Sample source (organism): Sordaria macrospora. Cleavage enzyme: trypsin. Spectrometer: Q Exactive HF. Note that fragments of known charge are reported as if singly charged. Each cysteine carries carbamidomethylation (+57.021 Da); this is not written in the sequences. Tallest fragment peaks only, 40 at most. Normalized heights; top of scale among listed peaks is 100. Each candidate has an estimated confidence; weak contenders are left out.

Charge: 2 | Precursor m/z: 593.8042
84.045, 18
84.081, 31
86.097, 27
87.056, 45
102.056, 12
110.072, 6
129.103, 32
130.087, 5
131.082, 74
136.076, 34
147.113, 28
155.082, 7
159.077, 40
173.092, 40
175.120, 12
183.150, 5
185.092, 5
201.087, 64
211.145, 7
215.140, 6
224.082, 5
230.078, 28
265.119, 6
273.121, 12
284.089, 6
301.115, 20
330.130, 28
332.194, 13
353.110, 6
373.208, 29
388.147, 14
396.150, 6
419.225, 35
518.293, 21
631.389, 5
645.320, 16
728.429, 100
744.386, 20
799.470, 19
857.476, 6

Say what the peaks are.
y_1 (147.113), y_3 (332.194), y_4 (419.225), y_5 (518.293), y_7 (728.429), y_8 (799.470), b_2 (159.077), b_3 (273.121), b_4 (388.147), y_1-H2O (129.103), y_1-NH3 (130.087), a_2 (131.082), internal-PL-CO (183.150), internal-PL (211.145), internal-ND (230.078), internal-AND (301.115), immonium Q-NH3 (84.045), immonium K-NH3 (84.081), immonium L/I (86.097), immonium N (87.056)

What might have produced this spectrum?
SANDAPLVSGQK
Assignment confidence: firm

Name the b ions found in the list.
b2, b3 and b4.

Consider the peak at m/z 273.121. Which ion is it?
The ion at m/z 273.121 is b_3, corresponding to the first 3 residues (SAN), charge 1+.

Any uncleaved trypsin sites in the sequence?
None present.